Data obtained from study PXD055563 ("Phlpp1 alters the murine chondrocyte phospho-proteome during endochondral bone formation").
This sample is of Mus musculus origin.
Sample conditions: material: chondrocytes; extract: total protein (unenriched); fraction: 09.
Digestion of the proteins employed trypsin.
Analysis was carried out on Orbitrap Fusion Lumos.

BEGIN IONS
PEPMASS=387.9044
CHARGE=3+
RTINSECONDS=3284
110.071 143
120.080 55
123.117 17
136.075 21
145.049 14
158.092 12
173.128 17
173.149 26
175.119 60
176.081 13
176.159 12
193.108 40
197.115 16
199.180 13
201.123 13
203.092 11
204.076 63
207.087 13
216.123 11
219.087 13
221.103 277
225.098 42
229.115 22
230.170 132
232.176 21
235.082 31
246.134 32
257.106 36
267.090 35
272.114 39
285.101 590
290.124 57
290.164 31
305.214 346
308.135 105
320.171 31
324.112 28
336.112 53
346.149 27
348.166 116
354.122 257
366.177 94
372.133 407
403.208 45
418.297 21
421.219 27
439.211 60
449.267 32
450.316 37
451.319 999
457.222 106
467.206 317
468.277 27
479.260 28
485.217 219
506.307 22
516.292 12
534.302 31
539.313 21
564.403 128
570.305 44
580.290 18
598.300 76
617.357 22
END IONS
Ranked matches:
- M[Oxidation]HSLLIK[TMTpro] (prob. 65%)
- MH[Oxidation]SLLIK[TMTpro] (prob. 35%)
The doubt is over which residue is modified.
Source protein: Coatomer subunit alpha (Copa, Q8CIE6)
Organism: Mus musculus
Ion assignments (first sequence): 110.071 imm. H, 173.128 SL-CO internal, 201.123 SL internal, 207.087 HS-H2O internal, 221.103 b2-CH4SO, 225.098 HS internal, 257.106 a2, 267.090 b2-H2O, 285.101 b2, 305.214 whole tag, 308.135 b3-CH4SO, 354.122 b3-H2O, 372.133 b3, 421.219 b4-CH4SO, 451.319 y1, 457.222 a4, 467.206 b4-H2O, 485.217 b4, 534.302 b5-CH4SO, 564.403 y2, 570.305 a5, 580.290 b5-H2O, 598.300 b5